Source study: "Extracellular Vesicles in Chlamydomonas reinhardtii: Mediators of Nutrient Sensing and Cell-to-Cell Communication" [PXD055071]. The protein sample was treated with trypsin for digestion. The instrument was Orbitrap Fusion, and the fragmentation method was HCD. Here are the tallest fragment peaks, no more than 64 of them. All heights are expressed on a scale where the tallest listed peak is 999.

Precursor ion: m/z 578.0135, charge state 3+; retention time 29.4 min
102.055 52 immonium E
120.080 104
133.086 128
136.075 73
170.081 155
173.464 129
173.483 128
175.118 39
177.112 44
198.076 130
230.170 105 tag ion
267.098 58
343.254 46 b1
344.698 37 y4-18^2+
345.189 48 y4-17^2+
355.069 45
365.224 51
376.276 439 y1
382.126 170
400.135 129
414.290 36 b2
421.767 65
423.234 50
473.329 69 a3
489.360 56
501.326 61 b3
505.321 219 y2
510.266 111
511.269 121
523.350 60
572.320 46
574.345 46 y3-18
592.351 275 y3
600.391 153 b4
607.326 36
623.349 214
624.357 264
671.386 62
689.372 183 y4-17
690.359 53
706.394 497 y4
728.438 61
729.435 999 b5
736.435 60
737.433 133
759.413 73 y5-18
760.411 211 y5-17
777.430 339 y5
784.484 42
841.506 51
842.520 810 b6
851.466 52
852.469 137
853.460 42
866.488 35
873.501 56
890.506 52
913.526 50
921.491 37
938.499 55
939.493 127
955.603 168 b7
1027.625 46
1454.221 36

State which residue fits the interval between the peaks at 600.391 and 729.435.
The residue matching the gap of 129.044 is glutamate (E), residue mass 129.043.

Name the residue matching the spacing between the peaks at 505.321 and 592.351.
Gap 87.030: serine (S), residue mass 87.032.

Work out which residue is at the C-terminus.
That is lysine (K).

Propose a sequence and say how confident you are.
[+229.1629]-IASVELLANSEK[+229.1629]
Estimated confidence: high, 99%
Other candidates: none

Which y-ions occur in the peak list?
y1, y2, y3, y4 and y5.